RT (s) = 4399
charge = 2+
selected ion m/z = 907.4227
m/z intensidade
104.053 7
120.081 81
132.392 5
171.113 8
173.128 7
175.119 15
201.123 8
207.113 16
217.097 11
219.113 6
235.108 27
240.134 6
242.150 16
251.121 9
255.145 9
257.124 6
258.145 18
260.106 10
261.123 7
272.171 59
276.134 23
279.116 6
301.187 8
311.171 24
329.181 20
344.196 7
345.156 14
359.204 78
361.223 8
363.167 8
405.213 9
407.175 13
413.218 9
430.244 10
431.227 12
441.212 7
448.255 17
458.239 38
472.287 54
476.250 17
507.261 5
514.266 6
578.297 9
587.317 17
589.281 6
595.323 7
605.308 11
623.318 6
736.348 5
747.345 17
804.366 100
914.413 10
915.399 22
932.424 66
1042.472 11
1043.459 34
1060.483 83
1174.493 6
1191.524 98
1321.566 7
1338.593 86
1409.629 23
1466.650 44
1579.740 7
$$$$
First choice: FSLGAFMQQGC(+57.02)DISPR [99%]
Modifications: carbamidomethylation on C11 | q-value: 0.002 | Neutral mass: 1812.831 Da | Stretches of unproven order: F1-S2
Annotation: 104.05 = immonium M | 120.08 = immonium F | 171.11 = internal LG | 173.13 = internal SL-CO | 175.12 = y1 | 201.12 = internal SL | 207.11 = a2 | 217.10 = b2-H2O | 219.11 = internal AF | 235.11 = b2 | 240.13 = internal SLG-H2O | 242.15 = internal LGA | 251.12 = internal FM-CO | 255.15 = y2-NH3 | 257.12 = internal QQ | 258.15 = internal SLG | 260.11 = internal MQ | 272.17 = y2 | 276.13 = internal GAF | 279.12 = internal FM | 329.18 = internal SLGA | 359.20 = y3 | 405.21 = b4 | 407.18 = internal FMQ | 448.26 = a5 | 458.24 = b5-H2O | 472.29 = y4 | 476.25 = b5 | 587.32 = y5 | 595.32 = a6 | 605.31 = b6-H2O | 623.32 = b6 | 736.35 = b7-H2O | 747.35 = y6 | 804.37 = y7 | 914.41 = y8-H2O | 915.40 = y8-NH3 | 932.42 = y8 | 1042.47 = y9-H2O | 1043.46 = y9-NH3 | 1060.48 = y9 | 1174.49 = y10-NH3 | 1191.52 = y10 | 1321.57 = y11-NH3 | 1338.59 = y11 | 1409.63 = y12 | 1466.65 = y13 | 1579.74 = y14

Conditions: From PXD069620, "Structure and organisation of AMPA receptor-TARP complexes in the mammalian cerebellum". organism=Sus scrofa domesticus. Synaptosomes were solubilised in digitonin or LMNG, with optional anti-GluA2 pre-depletion, then GluA4 complexes were purified by nanobody. Eluates were reduced, alkylated and trypsin-digested, then desalted on stage tips. Nano-LC C18 Q Exactive Plus DDA top15; MaxQuant LFQ/iBAQ. Experimental condition: material: cerebellar synaptosome AMPA receptor complexes; treatment: GluA4 nanobody (Nb74) pull-down. Digestion protease: trypsin. The mass spectrometer used was Q Exactive Plus, with HCD as the fragmentation method.